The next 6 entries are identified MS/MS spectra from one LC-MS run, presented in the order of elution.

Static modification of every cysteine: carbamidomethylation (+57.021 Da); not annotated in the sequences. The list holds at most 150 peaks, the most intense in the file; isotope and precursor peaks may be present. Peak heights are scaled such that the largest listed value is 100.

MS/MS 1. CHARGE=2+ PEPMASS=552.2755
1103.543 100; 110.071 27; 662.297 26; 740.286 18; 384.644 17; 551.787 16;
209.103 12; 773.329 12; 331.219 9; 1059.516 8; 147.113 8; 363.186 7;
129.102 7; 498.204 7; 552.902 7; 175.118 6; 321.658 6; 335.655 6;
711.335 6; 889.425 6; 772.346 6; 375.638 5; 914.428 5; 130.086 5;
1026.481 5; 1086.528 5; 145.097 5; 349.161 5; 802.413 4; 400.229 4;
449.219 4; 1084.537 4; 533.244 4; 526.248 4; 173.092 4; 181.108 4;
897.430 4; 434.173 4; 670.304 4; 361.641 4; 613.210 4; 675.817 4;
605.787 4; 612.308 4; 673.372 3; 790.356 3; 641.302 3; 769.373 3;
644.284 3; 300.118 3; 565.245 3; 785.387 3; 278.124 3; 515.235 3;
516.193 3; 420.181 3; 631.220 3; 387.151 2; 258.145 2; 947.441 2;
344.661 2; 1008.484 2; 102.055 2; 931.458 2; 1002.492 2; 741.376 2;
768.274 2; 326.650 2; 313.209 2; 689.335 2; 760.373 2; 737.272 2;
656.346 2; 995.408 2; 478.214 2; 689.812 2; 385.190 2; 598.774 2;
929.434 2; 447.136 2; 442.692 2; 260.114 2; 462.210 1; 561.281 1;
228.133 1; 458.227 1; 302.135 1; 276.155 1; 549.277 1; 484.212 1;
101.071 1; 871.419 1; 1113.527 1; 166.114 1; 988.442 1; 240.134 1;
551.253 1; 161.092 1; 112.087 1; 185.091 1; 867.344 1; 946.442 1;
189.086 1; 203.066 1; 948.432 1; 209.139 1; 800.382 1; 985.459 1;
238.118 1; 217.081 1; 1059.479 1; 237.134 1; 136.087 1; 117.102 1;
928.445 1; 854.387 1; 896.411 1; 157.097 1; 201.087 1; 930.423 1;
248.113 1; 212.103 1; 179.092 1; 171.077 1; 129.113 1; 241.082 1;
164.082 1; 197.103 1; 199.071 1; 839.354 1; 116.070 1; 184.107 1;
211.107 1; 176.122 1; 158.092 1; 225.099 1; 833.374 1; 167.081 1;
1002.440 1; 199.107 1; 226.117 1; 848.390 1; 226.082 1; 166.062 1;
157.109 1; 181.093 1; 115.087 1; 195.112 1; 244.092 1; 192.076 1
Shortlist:
1. TAEENLDRR | 0.90
Identified fragments: Imm-E = 102.06, Imm-R-NH3 = 112.09, Imm-R = 129.11, a2+ = 145.10, y1-H2O+ = 157.11, y1-NH3+ = 158.09, b2+ = 173.09, y1+ = 175.12, y1+ isotope = 176.12, b3+ = 302.14, y2-H2O+ = 313.21, y2+ = 331.22, y5-NH3+ = 656.35, y5+ = 673.37, b7+ = 773.33, y6-NH3+ = 785.39, y6+ = 802.41, y7-NH3+ = 914.43, b8+ = 929.43, y7+ = 931.46, y8-NH3+ = 985.46, y8+ = 1002.49, prec+ = 1103.54

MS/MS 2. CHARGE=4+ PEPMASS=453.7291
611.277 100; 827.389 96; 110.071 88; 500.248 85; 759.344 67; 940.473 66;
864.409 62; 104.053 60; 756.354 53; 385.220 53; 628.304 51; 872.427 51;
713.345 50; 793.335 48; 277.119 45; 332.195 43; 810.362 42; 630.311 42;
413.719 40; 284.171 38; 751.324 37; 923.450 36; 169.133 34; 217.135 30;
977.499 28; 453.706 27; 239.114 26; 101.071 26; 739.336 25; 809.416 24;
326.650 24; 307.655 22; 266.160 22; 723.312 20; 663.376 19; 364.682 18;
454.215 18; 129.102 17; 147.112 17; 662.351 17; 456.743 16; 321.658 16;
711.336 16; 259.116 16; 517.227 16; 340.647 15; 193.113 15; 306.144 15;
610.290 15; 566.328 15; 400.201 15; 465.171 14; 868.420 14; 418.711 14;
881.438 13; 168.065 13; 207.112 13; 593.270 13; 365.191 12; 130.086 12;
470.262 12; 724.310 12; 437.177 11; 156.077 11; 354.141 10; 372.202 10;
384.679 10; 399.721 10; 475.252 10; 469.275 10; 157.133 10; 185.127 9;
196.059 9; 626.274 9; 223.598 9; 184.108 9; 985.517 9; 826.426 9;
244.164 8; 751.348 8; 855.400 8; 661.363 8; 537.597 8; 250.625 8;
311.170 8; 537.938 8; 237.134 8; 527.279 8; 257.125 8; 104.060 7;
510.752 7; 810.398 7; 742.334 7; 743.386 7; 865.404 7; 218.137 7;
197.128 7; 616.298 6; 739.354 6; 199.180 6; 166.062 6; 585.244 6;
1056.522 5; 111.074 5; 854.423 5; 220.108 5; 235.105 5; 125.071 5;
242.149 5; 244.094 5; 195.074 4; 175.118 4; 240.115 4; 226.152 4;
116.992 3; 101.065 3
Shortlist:
1. NPVHNGHALLMQDTHK | 0.99
Identified fragments: Imm-Q = 101.07, Imm-M = 104.05, Imm-H = 110.07, Imm-H isotope = 111.07, y1-H2O+ = 129.10, y1-NH3+ = 130.09, y1+ = 147.11, internal AL-CO = 157.13, internal PV-CO = 169.13, a2+ = 184.11, internal AL = 185.13, y3++ = 193.11, b2-NH3+ = 195.07, internal PV = 197.13, internal VH = 237.13, internal TH = 239.11, internal TH isotope = 240.12, internal QD = 244.09, y4++ = 250.63, y2-H2O+ = 266.16, y2+ = 284.17, y5-NH3++ = 306.14, b3+ = 311.17, internal DTH = 354.14, y3+ = 385.22, y4+ = 500.25, b10++ = 527.28, y5-H2O+ = 610.29, y5-NH3+ = 611.28, y5+ = 628.30, b7+ = 756.35, y6+ = 759.34, b8-NH3+ = 810.36, b8+ = 827.39, y7-H2O+ = 854.42, y7-NH3+ = 855.40, y7+ = 872.43, b9-NH3+ = 923.45, b9+ = 940.47, y8+ = 985.52

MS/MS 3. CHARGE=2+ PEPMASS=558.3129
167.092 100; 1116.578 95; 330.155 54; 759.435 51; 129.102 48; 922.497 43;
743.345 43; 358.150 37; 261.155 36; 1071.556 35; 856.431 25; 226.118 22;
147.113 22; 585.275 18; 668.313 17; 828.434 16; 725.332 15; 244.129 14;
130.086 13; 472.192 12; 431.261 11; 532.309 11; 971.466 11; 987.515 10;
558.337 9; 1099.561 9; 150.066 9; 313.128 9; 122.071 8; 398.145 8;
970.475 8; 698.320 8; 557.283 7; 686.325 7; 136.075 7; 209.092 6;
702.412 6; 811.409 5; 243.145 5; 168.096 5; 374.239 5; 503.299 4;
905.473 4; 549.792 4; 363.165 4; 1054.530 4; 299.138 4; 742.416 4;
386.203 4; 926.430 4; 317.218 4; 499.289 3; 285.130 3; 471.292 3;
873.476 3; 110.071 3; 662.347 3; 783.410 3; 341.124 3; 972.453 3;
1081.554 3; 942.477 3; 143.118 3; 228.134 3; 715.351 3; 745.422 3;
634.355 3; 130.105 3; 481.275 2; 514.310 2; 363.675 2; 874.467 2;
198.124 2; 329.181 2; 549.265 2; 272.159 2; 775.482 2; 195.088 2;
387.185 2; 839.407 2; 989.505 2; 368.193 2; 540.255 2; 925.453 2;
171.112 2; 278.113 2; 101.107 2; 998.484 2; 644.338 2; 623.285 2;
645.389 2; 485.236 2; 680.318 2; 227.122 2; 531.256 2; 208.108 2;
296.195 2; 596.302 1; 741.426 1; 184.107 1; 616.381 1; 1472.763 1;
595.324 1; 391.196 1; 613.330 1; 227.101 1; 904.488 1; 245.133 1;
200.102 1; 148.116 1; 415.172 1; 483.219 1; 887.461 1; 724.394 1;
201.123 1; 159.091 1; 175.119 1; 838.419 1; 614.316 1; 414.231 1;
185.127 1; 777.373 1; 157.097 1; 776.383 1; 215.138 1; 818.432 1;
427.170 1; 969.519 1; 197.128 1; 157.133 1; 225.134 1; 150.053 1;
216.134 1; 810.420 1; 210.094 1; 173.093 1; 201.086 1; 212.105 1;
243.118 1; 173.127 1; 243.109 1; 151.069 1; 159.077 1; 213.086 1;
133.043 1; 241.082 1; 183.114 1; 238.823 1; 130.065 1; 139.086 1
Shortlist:
1. KNQEIWGIK | 0.90
Identified fragments: a1+ = 101.11, y1-H2O+ = 129.10, y1-NH3+ = 130.09, y1-H2O+ isotope = 130.11, y1+ = 147.11, y1+ isotope = 148.12, Imm-W = 159.09, b2-H2O+ = 225.13, b2-NH3+ = 226.12, b2-NH3+ isotope = 227.12, b2+ = 243.15, y3+ = 317.22, b4-NH3+ = 483.22, y4+ = 503.30, b5-H2O+ = 595.32, b5-NH3+ = 596.30, b5+ = 613.33, y5+ = 616.38, y6+ = 745.42, a7+ = 828.43, b7-H2O+ = 838.42, b7-NH3+ = 839.41, b7+ = 856.43, y7+ = 873.48, b8+ = 969.52, y8+ = 987.52

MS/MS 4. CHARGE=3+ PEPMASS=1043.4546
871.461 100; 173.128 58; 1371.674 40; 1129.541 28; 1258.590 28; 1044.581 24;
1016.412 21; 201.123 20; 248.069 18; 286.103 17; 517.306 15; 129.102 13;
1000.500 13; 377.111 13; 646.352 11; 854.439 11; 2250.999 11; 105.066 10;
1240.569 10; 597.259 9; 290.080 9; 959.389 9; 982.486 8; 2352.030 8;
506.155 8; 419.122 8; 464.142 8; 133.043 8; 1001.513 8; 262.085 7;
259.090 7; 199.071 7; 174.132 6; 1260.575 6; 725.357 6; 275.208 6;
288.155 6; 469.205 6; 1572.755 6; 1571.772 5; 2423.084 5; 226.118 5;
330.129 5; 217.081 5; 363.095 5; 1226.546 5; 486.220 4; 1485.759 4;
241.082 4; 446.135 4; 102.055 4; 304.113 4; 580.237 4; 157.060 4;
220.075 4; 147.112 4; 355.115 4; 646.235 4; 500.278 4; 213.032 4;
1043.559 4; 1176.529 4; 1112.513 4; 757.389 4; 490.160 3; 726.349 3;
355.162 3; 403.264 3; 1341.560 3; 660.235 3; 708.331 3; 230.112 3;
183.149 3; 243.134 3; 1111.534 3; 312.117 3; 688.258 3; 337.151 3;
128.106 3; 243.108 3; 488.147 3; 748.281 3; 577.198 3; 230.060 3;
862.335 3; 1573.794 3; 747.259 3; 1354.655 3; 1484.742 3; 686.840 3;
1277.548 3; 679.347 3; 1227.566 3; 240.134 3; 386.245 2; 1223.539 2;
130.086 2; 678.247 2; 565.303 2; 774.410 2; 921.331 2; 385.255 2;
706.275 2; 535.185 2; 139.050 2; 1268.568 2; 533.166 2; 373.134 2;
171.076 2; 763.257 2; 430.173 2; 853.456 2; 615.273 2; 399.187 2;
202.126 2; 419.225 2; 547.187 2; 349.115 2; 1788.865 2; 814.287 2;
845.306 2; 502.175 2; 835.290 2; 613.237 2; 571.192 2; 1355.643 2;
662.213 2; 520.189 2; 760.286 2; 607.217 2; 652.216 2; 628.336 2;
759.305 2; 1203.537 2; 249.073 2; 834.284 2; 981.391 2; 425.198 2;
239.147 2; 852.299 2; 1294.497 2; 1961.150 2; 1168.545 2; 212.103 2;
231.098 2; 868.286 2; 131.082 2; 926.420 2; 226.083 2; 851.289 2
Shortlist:
1. SISCEEATCSDTSESILEEEPQENQKK | 0.99
Identified fragments: Imm-E = 102.06, y1-H2O+ = 129.10, y1-NH3+ = 130.09, Imm-C(cam) = 133.04, y1+ = 147.11, a2+ = 173.13, a2+ isotope = 174.13, internal DT-H2O = 199.07, b2+ = 201.12, b2+ isotope = 202.13, internal DT = 217.08, internal SC-CO = 220.08, internal PQ = 226.12, internal SC-H2O = 230.06, internal EE-CO = 231.10, internal EE-H2O = 241.08, internal NQ = 243.11, internal LE = 243.13, internal SC = 248.07, internal SC isotope = 249.07, internal EE = 259.09, internal TC = 262.09, y2+ = 275.21, internal SDT-H2O = 286.10, b3+ = 288.16, internal CE = 290.08, internal SDT = 304.11, internal EEA-H2O = 312.12, internal EEA = 330.13, internal EPQ-H2O = 337.15, internal TCS = 349.12, internal EPQ = 355.16, internal CSD = 363.10, internal SCE = 377.11, y3-H2O+ = 385.26, y3+ = 403.26, internal CEE = 419.12, b4-H2O+ = 430.17, internal TCSD = 464.14, internal PQEN = 469.21, internal CEEA = 490.16, y4-NH3+ = 500.28, internal SCEE = 506.16, y4+ = 517.31, internal PQENQ = 597.26, y5-H2O+ = 628.34, y5+ = 646.35, b6-H2O+ = 688.26, b6+ = 706.28, internal PQENQK = 725.36, y6-NH3+ = 757.39, b7-H2O+ = 759.31, y6+ = 774.41, y7-H2O+ = 853.46, y7-NH3+ = 854.44, y7+ = 871.46, y8-H2O+ = 982.49, y8+ = 1000.50, y9-H2O+ = 1111.53, y9-NH3+ = 1112.51, y9+ = 1129.54, y20++ = 1176.53, y21-NH3++ = 1203.54, y10-H2O+ = 1240.57, y10+ = 1258.59, y11-NH3+ = 1354.66, y11+ = 1371.67, y12+ = 1484.74, y13+ = 1571.77, y19+ = 2251.00, y20+ = 2352.03, y21+ = 2423.08

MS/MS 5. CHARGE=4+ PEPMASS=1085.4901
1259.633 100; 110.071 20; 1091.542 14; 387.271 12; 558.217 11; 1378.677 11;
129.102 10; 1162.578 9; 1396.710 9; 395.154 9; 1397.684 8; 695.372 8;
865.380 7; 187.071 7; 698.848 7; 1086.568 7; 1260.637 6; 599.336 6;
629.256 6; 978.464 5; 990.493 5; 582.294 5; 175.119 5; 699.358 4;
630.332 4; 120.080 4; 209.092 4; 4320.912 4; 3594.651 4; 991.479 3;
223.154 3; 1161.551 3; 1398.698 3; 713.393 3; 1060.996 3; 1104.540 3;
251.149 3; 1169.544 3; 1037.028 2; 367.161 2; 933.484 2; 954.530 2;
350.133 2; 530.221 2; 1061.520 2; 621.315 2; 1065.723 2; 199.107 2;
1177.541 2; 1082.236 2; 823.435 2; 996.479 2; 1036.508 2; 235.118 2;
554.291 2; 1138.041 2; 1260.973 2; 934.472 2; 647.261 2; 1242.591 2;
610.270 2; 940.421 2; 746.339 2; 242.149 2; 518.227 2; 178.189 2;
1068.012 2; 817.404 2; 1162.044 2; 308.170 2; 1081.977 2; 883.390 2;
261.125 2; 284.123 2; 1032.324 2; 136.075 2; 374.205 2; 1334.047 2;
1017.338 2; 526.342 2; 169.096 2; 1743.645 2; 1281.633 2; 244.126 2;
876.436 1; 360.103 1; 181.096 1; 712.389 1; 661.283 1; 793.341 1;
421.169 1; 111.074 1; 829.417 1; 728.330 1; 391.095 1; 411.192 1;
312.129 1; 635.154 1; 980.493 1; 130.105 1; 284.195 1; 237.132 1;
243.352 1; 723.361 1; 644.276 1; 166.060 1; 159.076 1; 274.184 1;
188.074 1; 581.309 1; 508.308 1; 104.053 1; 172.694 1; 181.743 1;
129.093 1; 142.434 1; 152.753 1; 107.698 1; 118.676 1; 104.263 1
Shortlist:
1. EPGEYAVHIMCDDEDIKDSPYM[Oxidation]AFIHPATGGYNPDLVR | 0.85
Identified fragments: Imm-M = 104.05, Imm-H = 110.07, Imm-H isotope = 111.07, Imm-F = 120.08, Imm-Y = 136.08, internal TG = 159.08, internal PA = 169.10, y1+ = 175.12, internal GE = 187.07, internal GE isotope = 188.07, a2+ = 199.11, b2-H2O+ = 209.09, internal HI-CO = 223.15, internal HP = 235.12, internal VH = 237.13, internal KD = 244.13, internal HI = 251.15, internal PY = 261.13, y2+ = 274.18, b3+ = 284.12, internal AVH = 308.17, internal GEY = 350.13, internal DDE = 360.10, y3+ = 387.27, b4-H2O+ = 395.15, internal GEYA = 421.17, b5-H2O+ = 558.22, y12-H2O++ = 621.32, b6-H2O+ = 629.26, b11++ = 644.28, b6+ = 647.26, y6-H2O+ = 695.37, y13++ = 698.85, y6+ = 713.39, b7-H2O+ = 728.33, b7+ = 746.34, b8-H2O+ = 865.38, b8+ = 883.39, y8+ = 933.48, b9-H2O+ = 978.46, y9+ = 990.49, b9+ = 996.48, y19++ = 1068.01, y10+ = 1091.54, y11+ = 1162.58, y12-NH3+ = 1242.59, y12+ = 1259.63, y12+ isotope = 1260.64, y13-H2O+ = 1378.68, y13+ = 1396.71, b15-H2O+ = 1743.65

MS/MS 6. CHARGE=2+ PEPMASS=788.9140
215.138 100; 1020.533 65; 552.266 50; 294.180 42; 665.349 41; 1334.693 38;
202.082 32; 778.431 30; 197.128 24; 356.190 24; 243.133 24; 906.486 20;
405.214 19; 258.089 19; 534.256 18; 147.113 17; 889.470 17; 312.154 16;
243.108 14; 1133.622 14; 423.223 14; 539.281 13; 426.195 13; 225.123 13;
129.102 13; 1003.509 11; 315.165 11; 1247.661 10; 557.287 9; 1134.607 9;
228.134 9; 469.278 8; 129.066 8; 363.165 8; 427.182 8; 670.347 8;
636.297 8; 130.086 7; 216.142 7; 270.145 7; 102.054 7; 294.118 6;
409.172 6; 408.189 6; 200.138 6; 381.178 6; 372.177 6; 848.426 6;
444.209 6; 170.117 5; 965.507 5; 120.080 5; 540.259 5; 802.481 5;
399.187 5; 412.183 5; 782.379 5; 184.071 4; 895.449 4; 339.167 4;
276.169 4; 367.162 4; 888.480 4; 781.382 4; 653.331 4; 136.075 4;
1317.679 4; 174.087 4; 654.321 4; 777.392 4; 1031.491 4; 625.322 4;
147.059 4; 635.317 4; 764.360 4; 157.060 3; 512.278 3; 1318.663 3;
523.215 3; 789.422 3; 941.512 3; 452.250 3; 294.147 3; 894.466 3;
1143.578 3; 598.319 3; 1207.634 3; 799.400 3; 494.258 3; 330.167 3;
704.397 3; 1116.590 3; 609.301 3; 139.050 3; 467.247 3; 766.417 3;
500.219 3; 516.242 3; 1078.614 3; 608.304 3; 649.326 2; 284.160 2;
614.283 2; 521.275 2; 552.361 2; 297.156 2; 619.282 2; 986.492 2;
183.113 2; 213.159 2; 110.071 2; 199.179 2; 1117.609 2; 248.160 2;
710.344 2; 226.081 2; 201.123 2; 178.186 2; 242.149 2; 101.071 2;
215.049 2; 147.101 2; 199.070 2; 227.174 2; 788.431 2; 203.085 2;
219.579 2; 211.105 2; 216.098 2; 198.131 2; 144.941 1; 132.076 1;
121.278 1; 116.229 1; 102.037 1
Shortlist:
1. EISNLNQLIEEFK | 0.99
Identified fragments: Imm-Q = 101.07, a1+ = 102.05, Imm-F = 120.08, y1-H2O+ = 129.10, y1-NH3+ = 130.09, y1+ = 147.11, internal SN-CO = 174.09, internal IS-H2O = 183.11, internal SN-H2O = 184.07, internal LI-CO = 199.18, internal NL-CO = 200.14, internal IS = 201.12, internal SN = 202.08, internal SN isotope = 203.09, a2+ = 215.14, a2+ isotope = 216.14, b2-H2O+ = 225.12, internal LI = 227.17, internal NL = 228.13, internal QL = 242.15, internal NQ = 243.11, b2+ = 243.13, y2-H2O+ = 276.17, y2+ = 294.18, internal ISN-H2O = 297.16, b3-H2O+ = 312.15, internal ISN = 315.17, b3+ = 330.17, internal LNQ = 356.19, internal IEE = 372.18, y3-H2O+ = 405.21, y3+ = 423.22, b4-H2O+ = 426.20, b4-NH3+ = 427.18, b4+ = 444.21, internal LNQL = 469.28, y4-H2O+ = 534.26, b5-H2O+ = 539.28, b5-NH3+ = 540.26, y4+ = 552.27, b5+ = 557.29, b6-H2O+ = 653.33, y5+ = 665.35, y6+ = 778.43, b7-H2O+ = 781.38, b7+ = 799.40, y7-H2O+ = 888.48, y7-NH3+ = 889.47, b8-H2O+ = 894.47, b8-NH3+ = 895.45, y7+ = 906.49, y8-NH3+ = 1003.51, y8+ = 1020.53, y9-NH3+ = 1116.59, y9+ = 1133.62, y10+ = 1247.66, y11-NH3+ = 1317.68, y11+ = 1334.69

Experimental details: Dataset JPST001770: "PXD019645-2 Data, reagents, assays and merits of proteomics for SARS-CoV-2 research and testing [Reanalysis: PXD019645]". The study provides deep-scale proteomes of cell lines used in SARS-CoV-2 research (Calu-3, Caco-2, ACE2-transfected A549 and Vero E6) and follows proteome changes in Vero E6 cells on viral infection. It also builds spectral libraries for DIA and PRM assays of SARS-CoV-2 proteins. Proteins were subjected to digestion with trypsin. The instrument used was Orbitrap Fusion Lumos.